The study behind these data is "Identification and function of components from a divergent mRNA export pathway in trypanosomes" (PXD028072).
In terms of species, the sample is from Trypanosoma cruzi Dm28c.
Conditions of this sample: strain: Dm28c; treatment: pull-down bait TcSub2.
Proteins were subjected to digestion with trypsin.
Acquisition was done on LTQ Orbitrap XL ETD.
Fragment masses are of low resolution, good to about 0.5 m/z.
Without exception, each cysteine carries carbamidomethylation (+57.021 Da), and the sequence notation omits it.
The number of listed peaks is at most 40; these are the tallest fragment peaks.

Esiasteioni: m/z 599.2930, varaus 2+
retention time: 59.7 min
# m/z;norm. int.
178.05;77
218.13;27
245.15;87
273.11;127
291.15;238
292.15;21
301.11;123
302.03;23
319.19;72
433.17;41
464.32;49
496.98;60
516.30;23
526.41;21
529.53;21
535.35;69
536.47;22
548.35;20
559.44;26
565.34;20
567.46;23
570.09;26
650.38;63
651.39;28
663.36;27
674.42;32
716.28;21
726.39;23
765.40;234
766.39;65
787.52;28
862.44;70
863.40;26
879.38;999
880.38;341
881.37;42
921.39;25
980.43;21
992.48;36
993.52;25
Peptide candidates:
#1 [Acetyl]-YLNDDAFVAK, probability 0.75
Peak labels: 879.38 is y8+, 880.38 is y8+ M+1, 291.15 is a2+, 765.40 is y7+, 301.11 is b2-H2O+, 178.05 is a1+, 319.19 is b2+, 862.44 is y8-NH3+, 535.35 is y5+, 766.39 is y7+ M+1, 650.38 is y6+, 464.32 is y4+, 881.37 is b7+, 433.17 is b3+, 992.48 is y9+, 651.39 is y6+ M+1, 218.13 is y2+, 663.36 is b5+, 993.52 is y9+ M+1, 536.47 is y5+ M+1, 980.43 is b8+, 716.28 is b6-H2O+, 548.35 is b4+